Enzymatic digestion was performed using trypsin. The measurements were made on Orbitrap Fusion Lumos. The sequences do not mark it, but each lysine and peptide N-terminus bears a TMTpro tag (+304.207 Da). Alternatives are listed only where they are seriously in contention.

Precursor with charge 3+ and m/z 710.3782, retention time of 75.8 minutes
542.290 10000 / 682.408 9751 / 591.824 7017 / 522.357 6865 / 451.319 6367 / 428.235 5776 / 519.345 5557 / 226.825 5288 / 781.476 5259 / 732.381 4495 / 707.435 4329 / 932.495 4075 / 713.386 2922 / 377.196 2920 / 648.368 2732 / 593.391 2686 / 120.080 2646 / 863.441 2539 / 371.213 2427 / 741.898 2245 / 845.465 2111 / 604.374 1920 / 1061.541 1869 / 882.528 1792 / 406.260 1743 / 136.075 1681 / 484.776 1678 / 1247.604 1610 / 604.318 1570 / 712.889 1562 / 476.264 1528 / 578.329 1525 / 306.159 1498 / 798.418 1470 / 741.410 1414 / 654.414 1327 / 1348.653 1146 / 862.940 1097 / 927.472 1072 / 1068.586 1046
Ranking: {"TLYVTGEESLQQVAMR": "99%"}
Formula: C86[13C]7H154N22[15N]2O30S; Calculated mass: 2128.1159 Da; Precursor error: -1.5 ppm; Cleavages seen: 13 of 15; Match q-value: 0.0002; Measured neutral mass: 2128.113 Da; Order not fixed by the main ion series: G6-E7, M15-R16
Interpreted peaks: 682.408: b3, 519.345: b2, 781.476: b4, 732.381: y6, 932.495: y8, 377.196: y3, 845.465: y7, 1061.541: y9, 882.528: b5, 406.260: b1, 136.075: imm(Y), 1247.604: y11, 604.318: y5, 476.264: y4, 306.159: y2, 654.414: a3, 1348.653: y12, 1068.586: b7